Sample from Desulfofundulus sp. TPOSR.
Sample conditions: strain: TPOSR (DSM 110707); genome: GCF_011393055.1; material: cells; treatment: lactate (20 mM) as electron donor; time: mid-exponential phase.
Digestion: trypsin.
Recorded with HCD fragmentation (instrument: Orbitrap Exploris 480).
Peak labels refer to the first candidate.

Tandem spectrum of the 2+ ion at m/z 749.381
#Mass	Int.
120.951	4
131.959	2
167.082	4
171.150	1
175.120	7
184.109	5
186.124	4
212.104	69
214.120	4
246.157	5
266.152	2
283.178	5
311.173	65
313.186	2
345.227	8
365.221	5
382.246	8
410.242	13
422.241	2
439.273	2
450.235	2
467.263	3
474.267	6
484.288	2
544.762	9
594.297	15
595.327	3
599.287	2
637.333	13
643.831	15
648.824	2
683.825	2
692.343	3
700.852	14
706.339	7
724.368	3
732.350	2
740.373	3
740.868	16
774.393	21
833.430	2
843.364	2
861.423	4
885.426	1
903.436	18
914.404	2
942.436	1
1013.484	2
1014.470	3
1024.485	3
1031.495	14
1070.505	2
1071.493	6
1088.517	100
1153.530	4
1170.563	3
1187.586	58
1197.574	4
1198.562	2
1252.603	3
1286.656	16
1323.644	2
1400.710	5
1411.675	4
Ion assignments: 175.120: y1 +R; 246.157: y2 +A; 345.227: y3 +V; 474.267: y4 +E; 637.333: y5 +Y; 774.393: y6 +H; 903.436: y7 +E; 1031.495: y8 +Q; 1088.517: y9 +G; 544.762: y9²⁺; 1187.586: y10 +V; 594.297: y10²⁺; 1286.656: y11 +V; 643.831: y11²⁺; 1400.710: y12 +N; 700.852: y12²⁺; 212.104: b2 +PN; 311.173: b3 +V; 410.242: b4 +V; 467.263: b5 +G; 595.327: b6 +Q; 724.368: b7 +E; 861.423: b8 +H; 1024.485: b9 +Y; 1153.530: b10 +E; 1252.603: b11 +V; 1323.644: b12 +A; 885.426: y7-H2O; 1013.484: y8-H2O; 1014.470: y8-NH3; 1070.505: y9-H2O; 1071.493: y9-NH3; 1170.563: y10-NH3; 692.343: y12-NH3²⁺; 450.235: b5-NH3; 184.109: a2; 283.178: a3; 382.246: a4; 833.430: a8; 740.373: precursor-H2O²⁺; 740.868: precursor-NH3²⁺; 186.124: internal NV-CO; 214.120: internal NV; 313.186: internal NVV
Top candidate: PNVVGQEHYEVAR
Conf.: 99%
Modifications: none | Formula: C65H100N20O21 | Calculated monoisotopic mass: 1496.7372 Da | Intensity explained: 92% | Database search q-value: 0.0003 | Source protein: ATP synthase subunit beta (atpD, A0A1M6HP77) | Location: 349-361 | Observed mass: 1496.747 Da | Order taken from the database: none